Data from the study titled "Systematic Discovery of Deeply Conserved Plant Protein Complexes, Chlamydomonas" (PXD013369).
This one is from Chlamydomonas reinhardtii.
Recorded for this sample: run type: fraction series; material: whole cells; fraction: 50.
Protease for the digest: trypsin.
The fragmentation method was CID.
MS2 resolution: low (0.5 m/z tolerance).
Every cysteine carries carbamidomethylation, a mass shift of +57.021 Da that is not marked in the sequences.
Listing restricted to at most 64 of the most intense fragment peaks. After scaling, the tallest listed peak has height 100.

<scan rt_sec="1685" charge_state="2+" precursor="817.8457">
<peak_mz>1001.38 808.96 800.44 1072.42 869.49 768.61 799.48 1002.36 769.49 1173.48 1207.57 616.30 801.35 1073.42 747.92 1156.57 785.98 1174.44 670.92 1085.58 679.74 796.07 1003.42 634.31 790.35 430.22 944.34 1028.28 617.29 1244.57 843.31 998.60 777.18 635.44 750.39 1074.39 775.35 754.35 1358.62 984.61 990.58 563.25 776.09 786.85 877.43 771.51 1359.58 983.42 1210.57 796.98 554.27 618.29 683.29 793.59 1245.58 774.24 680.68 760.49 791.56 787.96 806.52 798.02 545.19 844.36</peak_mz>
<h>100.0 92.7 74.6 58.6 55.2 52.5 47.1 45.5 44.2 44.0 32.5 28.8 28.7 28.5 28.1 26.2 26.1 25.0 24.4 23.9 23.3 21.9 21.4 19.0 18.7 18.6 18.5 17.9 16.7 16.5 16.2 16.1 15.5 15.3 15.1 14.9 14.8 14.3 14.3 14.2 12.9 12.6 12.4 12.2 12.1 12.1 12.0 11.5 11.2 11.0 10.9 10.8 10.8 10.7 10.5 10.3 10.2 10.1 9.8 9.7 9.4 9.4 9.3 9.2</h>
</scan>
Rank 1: YLNATAGTCEEM(+15.99)MK (prob. 50%); alternatively YLNATAGTCEEMM(+15.99)K (prob. 50%)
The doubt is over which residue is modified.
Organism: Chlamydomonas reinhardtii
Assigned peaks for the first candidate: y4 at 554.27 | y5 at 683.29 | y6 at 843.31 | y7 at 944.34 | y8 at 1001.38 | y9 at 1072.42 | y10 at 1173.48 | y11 at 1244.57 | y12 at 1358.62 | y12 2+ at 679.74 | b5 at 563.25 | b6 at 634.31 | b11 at 1210.57 | b5-H2O at 545.19 | b6-H2O at 616.30 | b8-NH3 at 775.35 | parent-H2O 2+ at 808.96 | y6 iso1 at 844.36 | y8 iso1 at 1002.36 | y9 iso1 at 1073.42 | y10 iso1 at 1174.44 | y11 iso1 at 1245.58 | y12 iso1 at 1359.58